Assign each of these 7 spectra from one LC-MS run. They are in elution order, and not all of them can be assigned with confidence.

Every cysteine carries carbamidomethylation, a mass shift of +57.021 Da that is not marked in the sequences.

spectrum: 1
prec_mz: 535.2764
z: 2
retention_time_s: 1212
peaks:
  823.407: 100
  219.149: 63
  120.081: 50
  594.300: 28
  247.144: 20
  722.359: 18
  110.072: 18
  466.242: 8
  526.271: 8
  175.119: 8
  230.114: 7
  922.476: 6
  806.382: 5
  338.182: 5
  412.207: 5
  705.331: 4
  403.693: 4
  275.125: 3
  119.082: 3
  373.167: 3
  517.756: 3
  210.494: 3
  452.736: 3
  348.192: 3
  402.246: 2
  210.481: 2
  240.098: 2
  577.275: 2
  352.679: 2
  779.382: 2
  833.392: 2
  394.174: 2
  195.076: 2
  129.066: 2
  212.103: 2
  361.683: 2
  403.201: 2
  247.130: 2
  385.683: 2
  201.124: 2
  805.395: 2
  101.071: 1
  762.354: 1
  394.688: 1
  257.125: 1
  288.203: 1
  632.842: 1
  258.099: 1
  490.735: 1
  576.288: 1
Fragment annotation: 175.119 is y1, 338.182 is y2, 466.242 is y3, 594.300 is y4, 722.359 is y5, 361.683 is y5(2+), 823.407 is y6, 412.207 is y6(2+), 922.476 is y7, 247.144 is b2, 348.192 is b3, 576.288 is y4-18, 577.275 is y4-17, 705.331 is y5-17, 805.395 is y6-18, 806.382 is y6-17, 403.201 is y6-18(2+), 403.693 is y6-17(2+), 452.736 is y7-18(2+), 219.149 is a2, 526.271 is prec-18(2+), 201.124 is internal-VT, 212.103 is internal-TQ-18, 230.114 is internal-TQ, 257.125 is internal-QQ, 101.071 is Imm-Q, 120.081 is Imm-F
Best match: FVTQQQYR 99%

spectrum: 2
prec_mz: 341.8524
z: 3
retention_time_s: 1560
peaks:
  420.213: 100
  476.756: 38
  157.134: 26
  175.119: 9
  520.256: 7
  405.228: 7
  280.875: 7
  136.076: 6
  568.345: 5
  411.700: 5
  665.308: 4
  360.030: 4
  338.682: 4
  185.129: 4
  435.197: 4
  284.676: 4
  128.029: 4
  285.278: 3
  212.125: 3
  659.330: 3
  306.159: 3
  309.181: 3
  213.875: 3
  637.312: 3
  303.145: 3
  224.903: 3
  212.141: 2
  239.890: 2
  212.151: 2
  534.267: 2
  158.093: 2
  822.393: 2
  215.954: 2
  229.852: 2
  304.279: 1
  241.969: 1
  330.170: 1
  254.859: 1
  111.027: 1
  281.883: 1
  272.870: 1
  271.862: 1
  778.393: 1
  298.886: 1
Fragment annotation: 175.119 is y1, 306.159 is y2, 405.228 is y3, 520.256 is y4, 338.682 is y5(2+), 420.213 is y6(2+), 476.756 is y7(2+), 185.129 is b2, 158.093 is y1-17, 659.330 is y5-17, 330.170 is y5-17(2+), 822.393 is y6-17, 411.700 is y6-17(2+), 157.134 is a2, 435.197 is internal-YRD, 534.267 is internal-YRDV, 136.076 is Imm-Y
Best match: ALYRDVMR 99%

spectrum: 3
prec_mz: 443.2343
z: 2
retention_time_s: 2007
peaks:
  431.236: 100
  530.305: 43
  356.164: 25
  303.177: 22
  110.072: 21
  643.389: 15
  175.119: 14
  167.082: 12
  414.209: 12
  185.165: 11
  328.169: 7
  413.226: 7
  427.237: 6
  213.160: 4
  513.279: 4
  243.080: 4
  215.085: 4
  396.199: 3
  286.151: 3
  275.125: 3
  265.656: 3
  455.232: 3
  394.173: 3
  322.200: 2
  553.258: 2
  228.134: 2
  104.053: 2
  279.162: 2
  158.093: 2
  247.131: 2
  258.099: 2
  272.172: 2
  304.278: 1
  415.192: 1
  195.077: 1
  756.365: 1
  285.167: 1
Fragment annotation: 175.119 is y1, 303.177 is y2, 431.236 is y3, 530.305 is y4, 265.656 is y4(2+), 643.389 is y5, 322.200 is y5(2+), 243.080 is b2, 356.164 is b3, 455.232 is b4, 158.093 is y1-17, 285.167 is y2-18, 286.151 is y2-17, 413.226 is y3-18, 414.209 is y3-17, 513.279 is y4-17, 215.085 is a2, 328.169 is a3, 427.237 is a4, 185.165 is internal-LV-28, 213.160 is internal-LV, 228.134 is internal-VQ, 104.053 is Imm-M
Best match: [Gln->pyro-Glu]-QMLVQQR 99%

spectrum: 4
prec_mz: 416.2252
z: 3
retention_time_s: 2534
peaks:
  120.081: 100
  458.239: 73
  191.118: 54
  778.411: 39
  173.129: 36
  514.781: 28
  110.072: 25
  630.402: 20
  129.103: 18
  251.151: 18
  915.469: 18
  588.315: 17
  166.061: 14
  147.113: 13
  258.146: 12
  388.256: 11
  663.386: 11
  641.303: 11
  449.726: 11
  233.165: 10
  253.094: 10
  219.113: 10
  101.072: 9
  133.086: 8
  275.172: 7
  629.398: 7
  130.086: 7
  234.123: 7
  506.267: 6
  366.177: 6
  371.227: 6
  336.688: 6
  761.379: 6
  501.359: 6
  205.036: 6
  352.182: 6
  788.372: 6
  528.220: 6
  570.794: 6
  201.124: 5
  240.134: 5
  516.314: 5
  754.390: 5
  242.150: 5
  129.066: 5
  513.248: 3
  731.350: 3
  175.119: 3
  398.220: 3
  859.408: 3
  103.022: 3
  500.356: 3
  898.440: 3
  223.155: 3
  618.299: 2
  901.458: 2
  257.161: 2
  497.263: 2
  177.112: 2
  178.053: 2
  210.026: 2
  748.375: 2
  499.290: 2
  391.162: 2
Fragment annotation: 147.113 is y1, 275.172 is y2, 388.256 is y3, 516.314 is y4, 663.386 is y5, 778.411 is y6, 915.469 is y7, 458.239 is y7(2+), 514.781 is y8(2+), 588.315 is y9(2+), 219.113 is b2, 731.350 is b6, 366.177 is b6(2+), 859.408 is b7, 129.103 is y1-18, 130.086 is y1-17, 257.161 is y2-18, 258.146 is y2-17, 371.227 is y3-17, 499.290 is y4-17, 761.379 is y6-17, 898.440 is y7-17, 449.726 is y7-17(2+), 506.267 is y8-17(2+), 191.118 is a2, 223.155 is internal-IH-28, 242.150 is internal-QL, 251.151 is internal-IH, 253.094 is internal-HD, 391.162 is internal-DFQ, 398.220 is internal-FIH, 513.248 is internal-FIHD, 528.220 is internal-HDFQ, 101.072 is Imm-Q, 110.072 is Imm-H, 120.081 is Imm-F
Best match: AFIHDFQLQK 99%

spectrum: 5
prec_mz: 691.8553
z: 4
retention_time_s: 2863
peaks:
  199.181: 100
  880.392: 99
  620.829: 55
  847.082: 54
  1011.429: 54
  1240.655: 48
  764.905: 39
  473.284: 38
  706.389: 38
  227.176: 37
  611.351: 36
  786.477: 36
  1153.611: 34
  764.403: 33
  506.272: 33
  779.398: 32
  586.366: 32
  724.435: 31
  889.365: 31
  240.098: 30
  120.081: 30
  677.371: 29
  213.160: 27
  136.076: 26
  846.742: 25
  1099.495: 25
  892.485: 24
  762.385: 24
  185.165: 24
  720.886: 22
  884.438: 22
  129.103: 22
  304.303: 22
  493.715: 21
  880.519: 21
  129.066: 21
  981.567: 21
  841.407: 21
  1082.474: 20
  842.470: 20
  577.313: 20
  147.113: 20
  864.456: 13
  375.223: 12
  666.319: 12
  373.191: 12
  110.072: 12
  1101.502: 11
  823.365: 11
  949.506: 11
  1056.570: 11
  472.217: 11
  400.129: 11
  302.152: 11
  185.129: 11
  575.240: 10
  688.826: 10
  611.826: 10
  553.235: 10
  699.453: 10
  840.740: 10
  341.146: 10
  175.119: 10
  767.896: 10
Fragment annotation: 147.113 is y1, 375.223 is y3, 611.351 is y5, 724.435 is y6, 880.519 is y8, 981.567 is y9, 1153.611 is y11, 577.313 is y11(2+), 1240.655 is y12, 620.829 is y12(2+), 677.371 is y13(2+), 720.886 is y14(2+), 764.403 is y15(2+), 846.742 is y24(3+), 884.438 is y25(3+), 227.176 is b2, 779.398 is b7, 892.485 is b8, 949.506 is b9, 129.103 is y1-18, 611.826 is y12-18(2+), 762.385 is b7-17, 199.181 is a2, 185.165 is internal-VI-28, 213.160 is internal-VI, 110.072 is Imm-H, 764.905 is y15(2+) isotope, 847.082 is y24(3+) isotope
Best match: LLN[Deamidated]ATHQIGCQSSISGDTGVIHVVEK 60%; LLNATHQ[Deamidated]IGCQSSISGDTGVIHVVEK 35%

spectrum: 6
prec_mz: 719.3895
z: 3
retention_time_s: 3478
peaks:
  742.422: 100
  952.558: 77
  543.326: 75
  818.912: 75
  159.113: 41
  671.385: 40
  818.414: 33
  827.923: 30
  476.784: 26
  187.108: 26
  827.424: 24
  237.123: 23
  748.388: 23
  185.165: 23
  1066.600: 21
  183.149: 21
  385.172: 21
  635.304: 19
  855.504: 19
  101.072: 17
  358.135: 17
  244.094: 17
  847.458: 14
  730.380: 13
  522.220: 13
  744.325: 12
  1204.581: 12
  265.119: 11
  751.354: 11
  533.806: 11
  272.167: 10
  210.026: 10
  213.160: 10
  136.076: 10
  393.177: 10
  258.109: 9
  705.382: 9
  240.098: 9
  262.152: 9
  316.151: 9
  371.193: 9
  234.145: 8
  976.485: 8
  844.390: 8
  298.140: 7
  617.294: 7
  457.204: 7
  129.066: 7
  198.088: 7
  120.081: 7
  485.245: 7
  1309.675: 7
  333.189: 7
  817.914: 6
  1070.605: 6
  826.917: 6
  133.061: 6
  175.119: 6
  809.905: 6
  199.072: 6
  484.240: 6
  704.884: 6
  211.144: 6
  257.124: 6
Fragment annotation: 175.119 is y1, 262.152 is y2, 333.189 is y3, 543.326 is y5, 272.167 is y5(2+), 671.385 is y6, 742.422 is y7, 855.504 is y8, 952.558 is y9, 476.784 is y9(2+), 1066.600 is y10, 533.806 is y10(2+), 704.884 is y13(2+), 265.119 is b2, 393.177 is b3, 522.220 is b4, 635.304 is b5, 748.388 is b6, 847.458 is b7, 1204.581 is b10, 617.294 is b5-18, 730.380 is b6-18, 237.123 is a2, 183.149 is internal-PI-28, 185.165 is internal-LV-28, 211.144 is internal-PI, 213.160 is internal-LV, 240.098 is internal-QE-18, 244.094 is internal-N[Deamidated]Q, 258.109 is internal-QE, 358.135 is internal-N[Deamidated]QN, 371.193 is internal-QEL, 457.204 is internal-VN[Deamidated]QN, 101.072 is Imm-Q, 136.076 is Imm-Y, 705.382 is y13(2+) isotope
Best match: TYQELLVN[Deamidated]QNPIAQPLASR 40%; TYQELLVNQNPIAQPLASR with an M+1 precursor 35%; TYQELLVNQ[Deamidated]NPIAQPLASR 25%

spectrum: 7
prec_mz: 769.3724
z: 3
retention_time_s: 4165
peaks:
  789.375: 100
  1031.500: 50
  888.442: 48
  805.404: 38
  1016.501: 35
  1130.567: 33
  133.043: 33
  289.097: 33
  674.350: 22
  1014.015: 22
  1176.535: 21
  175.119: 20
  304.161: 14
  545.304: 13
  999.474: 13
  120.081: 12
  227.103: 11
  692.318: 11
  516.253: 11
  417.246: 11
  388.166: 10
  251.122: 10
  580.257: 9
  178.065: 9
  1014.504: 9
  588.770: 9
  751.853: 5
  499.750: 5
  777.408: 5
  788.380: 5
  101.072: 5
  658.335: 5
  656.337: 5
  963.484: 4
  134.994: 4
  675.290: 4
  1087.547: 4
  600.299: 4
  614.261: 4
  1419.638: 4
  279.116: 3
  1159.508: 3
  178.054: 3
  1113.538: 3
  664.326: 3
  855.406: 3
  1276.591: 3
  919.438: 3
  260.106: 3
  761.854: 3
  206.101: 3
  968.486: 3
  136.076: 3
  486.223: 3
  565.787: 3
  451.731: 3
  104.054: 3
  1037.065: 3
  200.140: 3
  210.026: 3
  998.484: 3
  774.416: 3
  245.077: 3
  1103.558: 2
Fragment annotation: 175.119 is y1, 304.161 is y2, 417.246 is y3, 545.304 is y4, 674.350 is y5, 789.375 is y6, 888.442 is y7, 1016.501 is y8, 1176.535 is y9, 588.770 is y9(2+), 658.335 is b5, 805.404 is b6, 1031.500 is b8, 1130.567 is b9, 656.337 is y5-18, 998.484 is y8-18, 999.474 is y8-17, 499.750 is y8-18(2+), 1159.508 is y9-17, 580.257 is y9-17(2+), 788.380 is b6-17, 1113.538 is b9-17, 777.408 is a6, 227.103 is internal-PE, 245.077 is internal-DE, 260.106 is internal-VC, 289.097 is internal-CQ, 388.166 is internal-VCQ, 486.223 is internal-DEQI, 614.261 is internal-PEVCQ, 692.318 is internal-PFWNF, 101.072 is Imm-Q, 120.081 is Imm-F, 133.043 is Imm-C(cam)
Best match: IPFWNFPEVCQVDEQIER 99%

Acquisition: The sample under study is from Homo sapiens. Enzyme used for proteolysis: trypsin. Fragmentation technique: HCD.